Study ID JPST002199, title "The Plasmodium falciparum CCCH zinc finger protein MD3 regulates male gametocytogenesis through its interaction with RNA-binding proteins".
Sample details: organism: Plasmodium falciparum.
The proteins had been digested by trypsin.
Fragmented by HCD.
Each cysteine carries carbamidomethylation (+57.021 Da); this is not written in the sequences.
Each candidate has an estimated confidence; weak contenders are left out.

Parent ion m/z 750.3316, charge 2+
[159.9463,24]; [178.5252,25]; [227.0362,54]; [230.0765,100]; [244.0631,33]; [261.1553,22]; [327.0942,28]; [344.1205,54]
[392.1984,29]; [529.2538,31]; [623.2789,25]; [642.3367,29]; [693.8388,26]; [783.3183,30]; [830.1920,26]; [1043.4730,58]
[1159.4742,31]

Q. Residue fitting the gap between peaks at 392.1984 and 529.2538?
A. A difference of 137.0554 is observed; it matches histidine (H), residue mass 137.0589.

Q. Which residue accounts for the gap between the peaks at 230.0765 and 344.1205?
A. Gap 114.0440: asparagine (N), residue mass 114.0429.

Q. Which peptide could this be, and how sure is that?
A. DNNLNDGDIHMNK [0.99]

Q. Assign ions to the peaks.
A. b2 at 230.0765, b3 at 344.1205, y4 at 529.2538, y3 at 392.1984, y5 at 642.3367, b3-17 at 327.0942, y2 at 261.1553

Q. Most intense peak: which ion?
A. At m/z 230.0765: b2, corresponding to the first 2 residues (DN), charge 1+.

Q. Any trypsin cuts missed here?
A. None were missed.